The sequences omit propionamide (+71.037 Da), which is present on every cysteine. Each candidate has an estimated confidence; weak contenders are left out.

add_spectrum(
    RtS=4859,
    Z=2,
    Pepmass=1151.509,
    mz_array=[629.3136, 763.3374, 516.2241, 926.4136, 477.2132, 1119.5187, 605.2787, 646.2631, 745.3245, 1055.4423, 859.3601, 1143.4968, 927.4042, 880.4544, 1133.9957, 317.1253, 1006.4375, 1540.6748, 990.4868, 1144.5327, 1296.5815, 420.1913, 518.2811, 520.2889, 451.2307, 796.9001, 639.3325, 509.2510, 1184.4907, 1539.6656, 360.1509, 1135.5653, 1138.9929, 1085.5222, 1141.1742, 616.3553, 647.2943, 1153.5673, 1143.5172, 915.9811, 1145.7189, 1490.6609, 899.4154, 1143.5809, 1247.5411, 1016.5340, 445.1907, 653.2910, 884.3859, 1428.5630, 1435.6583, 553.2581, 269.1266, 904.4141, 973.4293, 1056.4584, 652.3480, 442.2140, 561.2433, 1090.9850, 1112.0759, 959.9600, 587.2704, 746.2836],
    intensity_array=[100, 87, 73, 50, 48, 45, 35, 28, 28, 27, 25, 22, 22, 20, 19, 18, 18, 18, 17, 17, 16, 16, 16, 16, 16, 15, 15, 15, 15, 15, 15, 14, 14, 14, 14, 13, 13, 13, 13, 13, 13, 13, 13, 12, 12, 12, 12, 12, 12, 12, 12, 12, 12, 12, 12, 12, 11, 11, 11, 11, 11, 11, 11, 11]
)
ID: AACAQLN[Deamidated]DFLQEYGTQGCQV, probability 95%
Modified residues: deamidation on N7
Chemical formula: C97H148N26O35S2
Share of listed intensity explained: 48%
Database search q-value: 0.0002
Residues the ladder does not order: A1-C3, A4-Q5, N7-D8, G14-T15, C18-V20
What each peak is: 420.1913 y3 +CQV | 477.2132 y4 +G | 605.2787 y5 +Q | 763.3374 y7 +GT | 926.4136 y8 +Y | 1055.4423 y9 +E | 1296.5815 y11 +LQ | 317.1253 b3 +AAC | 516.2241 b5 +AQ | 629.3136 b6 +L | 859.3601 b8 +N[Deamidated]D | 1006.4375 b9 +F | 1119.5187 b10 +L | 1539.6656 b13 +QEY | 745.3245 y7-H2O | 1540.6748 y13-H2O

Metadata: The sample was obtained from Homo sapiens. Recorded for this sample: material: cerebral cortex; clinical group: Alzheimer disease; extract: sarkosyl-insoluble fraction. Peptides were produced with trypsin as the protease. What were the spectra measured on? timsTOF Pro.